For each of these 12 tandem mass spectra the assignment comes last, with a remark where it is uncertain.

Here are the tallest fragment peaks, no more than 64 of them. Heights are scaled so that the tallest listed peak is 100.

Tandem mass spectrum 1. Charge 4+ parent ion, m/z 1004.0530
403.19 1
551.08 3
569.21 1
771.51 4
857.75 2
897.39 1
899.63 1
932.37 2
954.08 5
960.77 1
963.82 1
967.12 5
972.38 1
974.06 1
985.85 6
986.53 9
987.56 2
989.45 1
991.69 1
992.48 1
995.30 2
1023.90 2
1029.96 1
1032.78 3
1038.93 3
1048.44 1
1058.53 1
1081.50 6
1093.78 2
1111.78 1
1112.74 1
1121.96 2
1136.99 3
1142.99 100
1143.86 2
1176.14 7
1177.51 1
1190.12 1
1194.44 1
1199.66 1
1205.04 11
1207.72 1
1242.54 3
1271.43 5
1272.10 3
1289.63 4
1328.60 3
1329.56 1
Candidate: SISISVPM[Oxidation]IIGPYENLHATLLQLHSAVVLQPDIEAVK via the M+1 peak (confidence 65%); SISISVPM[Oxidation]IIGPYEN[Deamidated]LHATLLQLHSAVVLQPDIEAVK (confidence 10%); SISISVPM[Oxidation]IIGPYENLHATLLQ[Deamidated]LHSAVVLQPDIEAVK (confidence 5%)
Either deamidation, or the instrument picked a heavier isotope.
Neutral mass: 4012.183 Da (M+1 peak)
Matched peaks (top candidate): y7+ at 771.51 | y26+++ at 967.12 | y28+++ at 1023.90 | b30+++ at 1081.50 | y31+++ at 1142.99 | y33+++ at 1205.04 | y34+++ at 1242.54 | y35+++ at 1271.43

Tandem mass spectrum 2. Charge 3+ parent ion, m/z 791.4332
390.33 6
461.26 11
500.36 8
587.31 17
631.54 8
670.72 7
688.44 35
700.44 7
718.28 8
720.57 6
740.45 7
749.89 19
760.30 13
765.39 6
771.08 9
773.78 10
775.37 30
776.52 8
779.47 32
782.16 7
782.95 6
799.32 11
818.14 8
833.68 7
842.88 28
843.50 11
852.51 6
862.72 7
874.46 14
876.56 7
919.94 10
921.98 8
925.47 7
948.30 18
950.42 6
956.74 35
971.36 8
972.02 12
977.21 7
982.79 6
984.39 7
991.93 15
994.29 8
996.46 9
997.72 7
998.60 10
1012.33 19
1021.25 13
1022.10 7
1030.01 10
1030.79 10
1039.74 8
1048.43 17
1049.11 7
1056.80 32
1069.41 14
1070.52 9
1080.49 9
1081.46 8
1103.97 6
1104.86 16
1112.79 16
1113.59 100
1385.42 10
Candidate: YIIAPN[Deamidated]GLQVGEEIVSGNSVAIK (confidence 99%)
Molecular formula: C106H174N26O35
Mass error: +6.0 ppm
Share of listed intensity explained: 46%
Neutral mass: 2371.278 Da
Residues the ladder does not order: Y1-I3, P5-L8, V10-I14, G17-S19, V20-A21
Matched peaks: b3+ at 390.33 | b4+ at 461.26 | y7+ at 688.44 | b14++ at 749.89 | y15++ at 765.39 | y8+ at 775.37 | y8+ iso1 at 776.52 | b15++ at 799.32 | b16++ at 842.88 | b8+ at 843.50 | y9+ at 874.46 | y19++ at 956.74 | b9+ at 971.36 | b19++ at 972.02 | y20++ at 991.93 | y21-H2O++ at 1039.74 | b21++ at 1056.80 | b22++ at 1113.59

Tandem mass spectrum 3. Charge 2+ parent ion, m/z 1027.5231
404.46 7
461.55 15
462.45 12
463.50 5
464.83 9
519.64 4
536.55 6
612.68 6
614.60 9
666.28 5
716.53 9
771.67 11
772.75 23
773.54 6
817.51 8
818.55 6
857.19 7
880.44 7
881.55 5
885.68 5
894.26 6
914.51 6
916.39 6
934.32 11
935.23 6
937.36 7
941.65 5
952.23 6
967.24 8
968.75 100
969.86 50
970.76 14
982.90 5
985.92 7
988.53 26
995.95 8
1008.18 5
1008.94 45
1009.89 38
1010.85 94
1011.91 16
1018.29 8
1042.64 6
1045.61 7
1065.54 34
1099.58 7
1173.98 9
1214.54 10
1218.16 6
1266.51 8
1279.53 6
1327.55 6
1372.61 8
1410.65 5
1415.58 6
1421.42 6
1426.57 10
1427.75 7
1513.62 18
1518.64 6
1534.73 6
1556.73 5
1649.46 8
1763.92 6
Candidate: GIITIEFDVGQEMTDSVAK via the M+1 peak (confidence 99%)
Molecular formula: C89H145N21O32S
Share of listed intensity explained: 15%
Neutral mass: 2053.032 Da (M+1 peak)
Residues the ladder does not order: G1-I3, T4-E6, D8-V9, E12-T14, S16-K19
Matched peaks: y4+ at 404.46 | y8+ at 880.44 | y16++ at 885.68 | b9+ at 988.53 | b10+ at 1045.61 | y10+ at 1065.54 | y12+ at 1279.53 | b13-H2O+ at 1415.58 | y13+ at 1426.57 | y13+ iso1 at 1427.75 | b14+ at 1534.73

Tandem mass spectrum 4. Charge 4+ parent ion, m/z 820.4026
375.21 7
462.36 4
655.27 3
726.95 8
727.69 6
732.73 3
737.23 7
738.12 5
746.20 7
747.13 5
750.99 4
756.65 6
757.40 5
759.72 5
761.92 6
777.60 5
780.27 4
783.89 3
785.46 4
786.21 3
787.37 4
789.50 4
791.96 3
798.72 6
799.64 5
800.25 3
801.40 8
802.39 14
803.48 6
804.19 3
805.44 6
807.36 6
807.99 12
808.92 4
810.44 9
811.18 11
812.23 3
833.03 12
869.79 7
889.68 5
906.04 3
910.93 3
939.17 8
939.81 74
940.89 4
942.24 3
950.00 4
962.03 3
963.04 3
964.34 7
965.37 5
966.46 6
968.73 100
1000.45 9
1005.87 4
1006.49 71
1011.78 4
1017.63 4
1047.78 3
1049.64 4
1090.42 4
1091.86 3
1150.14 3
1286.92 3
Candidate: NFLSPITTKPWGSAIPDFRN[Deamidated]EAEPSAEM[Oxidation]R (confidence 50%); NFLSPITTKPWGSAIPDFRNEAEPSAEM[Oxidation]R via the M+1 peak (confidence 20%)
Either deamidation, or the instrument picked a heavier isotope.
Neutral mass: 3277.581 Da
Matched peaks (top candidate): b3+ at 375.21 | b4+ at 462.36 | b14++ at 750.99 | y21+++ at 802.39 | y14++ at 833.03 | y25+++ at 939.81 | y17++ or y26+++ at 968.73 | y27+++ at 1006.49

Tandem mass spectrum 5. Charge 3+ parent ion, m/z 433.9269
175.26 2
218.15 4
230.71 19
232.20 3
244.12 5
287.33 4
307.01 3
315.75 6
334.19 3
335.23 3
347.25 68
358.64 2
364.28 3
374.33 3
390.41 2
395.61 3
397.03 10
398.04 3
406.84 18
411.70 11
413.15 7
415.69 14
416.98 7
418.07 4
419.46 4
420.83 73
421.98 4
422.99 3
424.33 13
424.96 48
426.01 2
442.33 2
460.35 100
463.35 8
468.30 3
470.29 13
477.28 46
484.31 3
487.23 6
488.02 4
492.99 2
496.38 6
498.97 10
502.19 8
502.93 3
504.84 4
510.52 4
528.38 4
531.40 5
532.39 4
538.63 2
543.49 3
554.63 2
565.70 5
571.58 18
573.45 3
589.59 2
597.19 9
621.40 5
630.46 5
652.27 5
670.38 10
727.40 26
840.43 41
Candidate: DKILSLGIIN[Deamidated]GR (confidence 98%)
Molecular formula: C57H102N16O18
Mass error: +2.4 ppm
Share of listed intensity explained: 65%
Neutral mass: 1298.759 Da
Residues the ladder does not order: D1-K2, S5-L6, G11-R12
Matched peaks: y4++ at 230.71 | y2+ at 232.20 | b2+ at 244.12 | y6++ at 315.75 | y3+ at 347.25 | y8-H2O++ at 406.84 | b8-H2O++ at 411.70 | y8++ at 415.69 | b8++ at 420.83 | y4+ at 460.35 | y9-H2O++ at 463.35 | b4+ at 470.29 | b9++ at 477.28 | y5+ at 573.45 | y6+ at 630.46 | b6+ at 670.38 | b7+ at 727.40 | b8+ at 840.43

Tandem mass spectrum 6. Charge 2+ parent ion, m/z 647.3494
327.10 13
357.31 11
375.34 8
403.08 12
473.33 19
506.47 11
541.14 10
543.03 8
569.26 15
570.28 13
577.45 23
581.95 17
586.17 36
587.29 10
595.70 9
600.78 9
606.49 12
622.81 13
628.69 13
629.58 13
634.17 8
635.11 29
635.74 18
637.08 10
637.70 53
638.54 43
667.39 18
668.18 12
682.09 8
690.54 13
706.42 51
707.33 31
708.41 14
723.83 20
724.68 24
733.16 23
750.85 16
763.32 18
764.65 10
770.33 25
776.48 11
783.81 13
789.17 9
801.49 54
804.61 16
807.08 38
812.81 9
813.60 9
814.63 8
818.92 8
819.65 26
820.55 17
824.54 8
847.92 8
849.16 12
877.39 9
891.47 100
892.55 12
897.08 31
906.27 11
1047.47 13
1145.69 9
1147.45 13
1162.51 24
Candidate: MN[Deamidated]GVSNIAFLVK (confidence 99%)
Molecular formula: C58H96N14O17S
Mass error: +3.4 ppm
Share of listed intensity explained: 28%
Neutral mass: 1292.684 Da
Residues the ladder does not order: G3-V4, F9-V11
Matched peaks: a4+ at 375.34 | b4+ at 403.08 | y4+ at 506.47 | y5+ at 577.45 | y11++ at 581.95 | b6-H2O+ at 586.17 | b6-H2O+ iso1 at 587.29 | y6+ at 690.54 | b8-H2O+ at 770.33 | y7+ at 804.61 | y8+ at 891.47 | y8+ iso1 at 892.55 | y10+ at 1047.47 | b11+ at 1147.45 | y11+ at 1162.51

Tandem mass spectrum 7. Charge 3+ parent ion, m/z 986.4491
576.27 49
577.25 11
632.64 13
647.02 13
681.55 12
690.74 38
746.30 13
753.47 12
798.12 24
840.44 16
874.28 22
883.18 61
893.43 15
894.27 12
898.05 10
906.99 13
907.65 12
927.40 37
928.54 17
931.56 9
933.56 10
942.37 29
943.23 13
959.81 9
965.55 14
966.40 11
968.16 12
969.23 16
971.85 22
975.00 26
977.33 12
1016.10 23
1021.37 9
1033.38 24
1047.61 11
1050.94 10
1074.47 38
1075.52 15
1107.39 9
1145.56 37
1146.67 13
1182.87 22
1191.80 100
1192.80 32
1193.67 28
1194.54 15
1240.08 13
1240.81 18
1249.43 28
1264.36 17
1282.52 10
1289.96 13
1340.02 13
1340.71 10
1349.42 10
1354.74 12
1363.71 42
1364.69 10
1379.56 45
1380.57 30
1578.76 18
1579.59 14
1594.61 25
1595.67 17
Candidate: MM[Oxidation]TVN[Ammonia-loss]GLFGAGDAVGGTPHAFSSGSFTEGR (confidence 35%); M[Oxidation]MTVN[Ammonia-loss]GLFGAGDAVGGTPHAFSSGSFTEGR (confidence 35%)
The fragments leave the site open.
Neutral mass: 2956.325 Da
Matched peaks (top candidate): b5+ at 576.27 | b5+ iso1 at 577.25 | y13++ at 690.74 | b7+ at 746.30 | y7+ at 753.47 | y16++ at 798.12 | y8+ at 840.44 | y18++ at 883.18 | b8+ at 893.43 | b19-H2O++ at 898.05 | b19++ at 906.99 | y9+ at 927.40 | y9+ iso1 at 928.54 | b20++ at 942.37 | y20++ at 969.23 | b21++ at 1016.10 | b10+ at 1021.37 | y22++ at 1033.38 | y10+ at 1074.47 | y10+ iso1 at 1075.52 | y11+ at 1145.56 | y11+ iso1 at 1146.67 | y25++ at 1191.80 | y12+ at 1282.52 | y27++ or b27-H2O++ at 1289.96 | y28++ at 1340.02 | b28-H2O++ at 1354.74 | b14+ or b28++ at 1363.71 | y13+ at 1379.56 | y13+ iso1 at 1380.57 | b17+ at 1578.76 | b17+ iso1 at 1579.59 | y16+ at 1594.61 | y16+ iso1 at 1595.67

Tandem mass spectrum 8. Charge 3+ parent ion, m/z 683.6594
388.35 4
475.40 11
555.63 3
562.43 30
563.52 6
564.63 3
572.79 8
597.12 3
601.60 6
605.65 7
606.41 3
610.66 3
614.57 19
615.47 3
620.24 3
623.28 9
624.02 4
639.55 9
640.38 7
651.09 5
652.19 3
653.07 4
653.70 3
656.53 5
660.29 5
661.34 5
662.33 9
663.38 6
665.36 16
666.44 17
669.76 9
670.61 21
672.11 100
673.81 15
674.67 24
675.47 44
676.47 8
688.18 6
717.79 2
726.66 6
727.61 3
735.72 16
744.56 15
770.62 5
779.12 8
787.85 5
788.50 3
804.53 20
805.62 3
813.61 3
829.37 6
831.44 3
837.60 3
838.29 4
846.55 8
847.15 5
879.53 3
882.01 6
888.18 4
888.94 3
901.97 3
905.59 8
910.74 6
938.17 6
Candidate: NN[Deamidated]GATRVDSNNTELSSNVR (confidence 75%); N[Deamidated]NGATRVDSNNTELSSNVR (confidence 20%)
The fragments leave the site open.
Neutral mass: 2047.956 Da
Matched peaks (top candidate): y3+ at 388.35 | y4+ at 475.40 | y5+ at 562.43 | y5+ iso1 at 563.52 | b12-H2O++ at 614.57 | b12++ at 623.28 | y6+ at 675.47 | y6+ iso1 at 676.47 | b14++ at 744.56 | y7+ at 804.53 | y7+ iso1 at 805.62 | b16++ at 831.44 | y15++ at 846.55 | y16++ at 882.01 | y8+ at 905.59

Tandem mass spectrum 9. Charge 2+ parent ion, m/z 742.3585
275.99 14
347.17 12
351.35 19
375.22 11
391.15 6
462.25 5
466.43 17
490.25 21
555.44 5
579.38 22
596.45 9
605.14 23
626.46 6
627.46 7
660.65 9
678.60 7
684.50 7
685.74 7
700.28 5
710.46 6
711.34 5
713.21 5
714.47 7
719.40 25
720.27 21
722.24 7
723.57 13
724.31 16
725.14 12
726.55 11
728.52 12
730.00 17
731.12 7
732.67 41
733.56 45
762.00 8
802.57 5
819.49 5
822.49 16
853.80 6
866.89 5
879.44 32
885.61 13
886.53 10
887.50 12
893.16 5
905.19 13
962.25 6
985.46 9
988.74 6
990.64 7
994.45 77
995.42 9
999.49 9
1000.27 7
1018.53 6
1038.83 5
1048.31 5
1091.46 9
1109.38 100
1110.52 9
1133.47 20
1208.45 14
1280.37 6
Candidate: FGAVDN[Deamidated]GSGVLDFGK (confidence 99%)
Molecular formula: C66H98N16O23
Mass error: +2.3 ppm
Share of listed intensity explained: 58%
Neutral mass: 1482.702 Da
Residues the ladder does not order: F1-A3, S8-G9, G14-K15
Matched peaks: b3+ at 275.99 | a4+ at 347.17 | y3+ at 351.35 | b4+ at 375.22 | a5+ at 462.25 | y4+ at 466.43 | b5+ at 490.25 | y11++ at 555.44 | y5+ at 579.38 | b6+ at 605.14 | y6+ at 678.60 | p-H2O++ at 733.56 | y8+ at 822.49 | y9+ at 879.44 | b10-H2O+ at 887.50 | b10+ at 905.19 | y10+ at 994.45 | y10+ iso1 at 995.42 | b11+ at 1018.53 | y11-H2O+ at 1091.46 | y11+ at 1109.38 | y11+ iso1 at 1110.52 | b12+ at 1133.47 | y12+ at 1208.45 | b13+ at 1280.37

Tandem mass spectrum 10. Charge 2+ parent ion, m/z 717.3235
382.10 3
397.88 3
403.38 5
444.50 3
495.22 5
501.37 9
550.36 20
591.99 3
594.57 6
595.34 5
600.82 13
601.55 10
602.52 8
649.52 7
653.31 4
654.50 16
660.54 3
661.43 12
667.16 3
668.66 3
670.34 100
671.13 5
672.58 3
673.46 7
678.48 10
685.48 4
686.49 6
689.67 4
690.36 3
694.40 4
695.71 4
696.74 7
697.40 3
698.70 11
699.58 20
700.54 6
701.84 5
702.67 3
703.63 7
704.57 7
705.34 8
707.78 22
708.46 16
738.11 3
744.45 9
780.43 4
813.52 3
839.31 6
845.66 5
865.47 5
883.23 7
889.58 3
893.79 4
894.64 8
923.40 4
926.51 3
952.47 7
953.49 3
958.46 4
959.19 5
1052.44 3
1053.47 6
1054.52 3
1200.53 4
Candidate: TMFTGDMVFNNR via the M+1 peak (confidence 99%)
Molecular formula: C61H93N17O19S2
Share of listed intensity explained: 21%
Neutral mass: 1432.632 Da (M+1 peak)
Residues the ladder does not order: T1-M2, G5-D6, N10-R12
Matched peaks: y3+ at 403.38 | y4+ at 550.36 | y10++ at 600.82 | y5+ at 649.52 | b6+ at 653.31 | p-H2O++ at 707.78 | y6+ at 780.43 | b8-H2O+ at 865.47 | y8+ at 952.47 | y8+ iso1 at 953.49 | y9+ at 1053.47 | y9+ iso1 at 1054.52 | y10+ at 1200.53

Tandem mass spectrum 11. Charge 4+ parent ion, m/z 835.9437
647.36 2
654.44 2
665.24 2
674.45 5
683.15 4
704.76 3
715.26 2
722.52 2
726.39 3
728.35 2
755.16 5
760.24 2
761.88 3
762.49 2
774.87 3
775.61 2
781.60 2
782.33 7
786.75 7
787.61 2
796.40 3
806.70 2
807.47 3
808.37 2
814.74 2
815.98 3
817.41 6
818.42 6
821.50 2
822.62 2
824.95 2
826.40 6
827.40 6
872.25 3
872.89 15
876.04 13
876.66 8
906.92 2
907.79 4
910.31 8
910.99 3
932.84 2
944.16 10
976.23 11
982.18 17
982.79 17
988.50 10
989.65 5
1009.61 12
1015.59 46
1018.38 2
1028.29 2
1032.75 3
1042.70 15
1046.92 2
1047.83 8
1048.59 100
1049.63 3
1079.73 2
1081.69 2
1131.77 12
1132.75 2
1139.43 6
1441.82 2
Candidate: VVVVDTLKPQPTISLVEDTGSN[Deamidated]NTDKITNNK (confidence 30%); VVVVDTLKPQPTISLVEDTGSNNTDKITNN[Deamidated]K (confidence 20%); VVVVDTLKPQPTISLVEDTGSNNTDKITN[Deamidated]NK (confidence 20%); VVVVDTLKPQPTISLVEDTGSNN[Deamidated]TDKITNNK (confidence 20%)
The fragments leave the site open.
Neutral mass: 3339.746 Da
Matched peaks (top candidate): b7+ at 726.39 | y24+++ at 872.89 | y16++ at 876.04 | y26+++ at 944.16 | y18++ at 976.23 | y27+++ at 982.18 | y28+++ at 1015.59 | y19++ at 1032.75 | y29+++ at 1048.59 | b10+ at 1079.73 | y21++ at 1131.77

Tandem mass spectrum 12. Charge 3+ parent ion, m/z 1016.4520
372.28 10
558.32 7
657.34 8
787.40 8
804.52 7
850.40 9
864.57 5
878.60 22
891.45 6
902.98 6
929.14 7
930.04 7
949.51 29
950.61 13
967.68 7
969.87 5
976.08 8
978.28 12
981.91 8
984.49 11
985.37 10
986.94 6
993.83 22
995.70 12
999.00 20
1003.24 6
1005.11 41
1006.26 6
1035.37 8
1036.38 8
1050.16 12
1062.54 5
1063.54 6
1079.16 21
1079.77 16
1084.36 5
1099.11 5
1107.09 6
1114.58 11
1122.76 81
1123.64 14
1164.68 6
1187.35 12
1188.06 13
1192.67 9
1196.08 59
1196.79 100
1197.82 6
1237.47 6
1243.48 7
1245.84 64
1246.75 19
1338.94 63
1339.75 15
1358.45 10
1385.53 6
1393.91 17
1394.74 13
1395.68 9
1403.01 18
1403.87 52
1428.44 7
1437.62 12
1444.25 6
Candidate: NQEWVFSSDQAGDQIEEINNQM[Oxidation]LASR + a sodium ion in place of a proton (+21.982 Da) (site open) (confidence 40%)
Neutral mass: 3046.334 Da
Matched peaks: b3+ at 372.28 | b4+ at 558.32 | b5+ at 657.34 | b6-NH3+ at 787.40 | b6+ at 804.52 | b15++ at 864.57 | b7+ at 891.45 | y16++ at 902.98 | b16++ at 929.14 | y8+ at 949.51 | y8+ iso1 at 950.61 | b8+ at 978.28 | b17-H2O++ at 984.49 | b17++ at 993.83 | y18++ at 1035.37 | b18++ at 1050.16 | y9+ at 1062.54 | y19++ at 1079.16 | b19++ at 1107.09 | y20++ at 1122.76 | y21++ at 1196.08 | b10+ at 1243.48 | y22++ at 1245.84 | y23++ at 1338.94 | b23++ at 1358.45 | b24++ at 1393.91 | y24++ at 1403.01

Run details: The study covers Bathymodiolus thermophilus and Bathymodiolus azoricus. Enzymatic digestion was performed using trypsin. Low-resolution MS/MS; allow 0.5 m/z on fragment masses.